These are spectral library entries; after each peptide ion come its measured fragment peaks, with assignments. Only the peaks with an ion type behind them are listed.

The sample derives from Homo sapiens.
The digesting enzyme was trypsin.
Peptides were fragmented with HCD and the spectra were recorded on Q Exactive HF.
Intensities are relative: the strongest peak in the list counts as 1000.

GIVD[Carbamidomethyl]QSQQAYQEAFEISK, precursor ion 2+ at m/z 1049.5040
[129.10,330] y1-H2O
[143.12,617] a2
[147.11,291] y1
[171.11,458] b2
[234.15,1000] y2
[270.18,286] b3
[347.23,544] y3
[400.18,284] int. VD[Carbamidomethyl]Q
[442.23,301] b4
[516.21,768] int. D[Carbamidomethyl]QSQ
[623.34,469] y5
[694.38,559] y6
[823.42,452] y7
[934.45,255] y8-NH3
[951.48,593] y8
[1114.54,675] y9
[1185.58,690] y10
[1296.63,328] y11-NH3
[1313.64,355] y11
[1528.73,665] y13
Match confidence: fairly high